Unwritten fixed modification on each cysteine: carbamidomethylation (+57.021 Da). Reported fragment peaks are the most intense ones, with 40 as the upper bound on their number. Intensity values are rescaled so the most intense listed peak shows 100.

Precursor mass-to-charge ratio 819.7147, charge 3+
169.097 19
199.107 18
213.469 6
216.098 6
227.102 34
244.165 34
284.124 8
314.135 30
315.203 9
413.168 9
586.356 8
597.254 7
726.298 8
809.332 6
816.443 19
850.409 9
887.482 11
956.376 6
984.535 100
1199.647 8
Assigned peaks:
244.165: y2 +PK
315.203: y3 +A
586.356: y6 +GTI
816.443: y8 +TE
887.482: y9 +A
984.535: y10 +P
1199.647: y13 +GGT
227.102: b2 +PE
314.135: b3 +S
597.254: b6 +PAD
726.298: b7 +E
956.376: b9 +TE
809.332: b8-H2O
199.107: a2
169.097: internal PA
216.098: internal NT
284.124: internal PAD
413.168: internal PADE
Match: PESPADETESNTGGTPATEGTIAPK
Probability: 99%
PTMs: none; Formula: C101H161N27O44; Explained intensity: 96%; Bonds covered: 12 of 24; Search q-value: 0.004; Source protein: DNA gyrase subunit B (gyrB, A0AAJ5VBE1); Measured neutral mass: 2456.122 Da; Order taken from the database: P1-E2, P4-D6, T8-E9, S10-T12, G13-T15, T18-E19, G20-I22, P24-K25

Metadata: Taxonomy: Microbacterium sp. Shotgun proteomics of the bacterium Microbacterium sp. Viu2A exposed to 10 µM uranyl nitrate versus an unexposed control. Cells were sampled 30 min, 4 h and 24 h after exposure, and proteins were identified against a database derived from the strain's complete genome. Experimental condition: strain: Viu2A. The enzyme used for digestion was trypsin. The instrument used was Q Exactive HF.